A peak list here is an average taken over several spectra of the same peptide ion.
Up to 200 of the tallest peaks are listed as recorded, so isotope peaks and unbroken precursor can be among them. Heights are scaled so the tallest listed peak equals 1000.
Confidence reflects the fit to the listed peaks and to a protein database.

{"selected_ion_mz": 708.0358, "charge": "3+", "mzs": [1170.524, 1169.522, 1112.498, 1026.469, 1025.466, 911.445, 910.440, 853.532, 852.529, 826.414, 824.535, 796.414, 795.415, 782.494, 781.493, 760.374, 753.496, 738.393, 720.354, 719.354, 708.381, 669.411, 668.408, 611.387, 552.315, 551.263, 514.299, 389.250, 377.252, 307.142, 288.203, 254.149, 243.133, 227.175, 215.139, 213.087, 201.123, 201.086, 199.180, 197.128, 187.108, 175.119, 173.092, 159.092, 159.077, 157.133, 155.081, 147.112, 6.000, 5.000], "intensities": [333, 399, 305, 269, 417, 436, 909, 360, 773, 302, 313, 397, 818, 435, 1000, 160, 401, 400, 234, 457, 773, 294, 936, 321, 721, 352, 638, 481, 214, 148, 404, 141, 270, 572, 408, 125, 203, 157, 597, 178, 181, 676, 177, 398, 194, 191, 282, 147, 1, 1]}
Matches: {"VRELLGLATGSDN[Deamidated]GWYTLR": "99%"}
PTMs: deamidation on N13
Monoisotopic mass: 2121.0855 Da
Source protein: Ribosomal protein S12 methylthiotransferase accessory factor YcaO (ycaO, P75838)
Position in protein: 445-463
Protein's organism: Escherichia coli
Matched peaks: 175.119 y1 | 288.203 y2 | 389.250 y3 | 552.315 y4 | 738.393 y5 | 795.415 y6 | 910.440 y7 | 1025.466 y8 | 1112.498 y9 | 1169.522 y10 | 611.387 b5 | 668.408 b6 | 781.493 b7 | 852.529 b8 | 753.496 a7 | 824.535 a8 | 155.081 internal AT-H2O | 159.077 internal TG | 173.092 internal AT | 197.128 internal TL-H2O | 199.180 internal LL-CO | 215.139 internal TL | 227.175 internal LL | 243.133 internal EL | 159.092 W immonium | 669.411 b6 13C | 782.494 b7 13C | 796.414 y6 13C | 853.532 b8 13C | 911.445 y7 13C | 1026.469 y8 13C | 1170.524 y10 13C

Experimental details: The sample was taken from Escherichia coli. Ion dissociation was performed by HCD.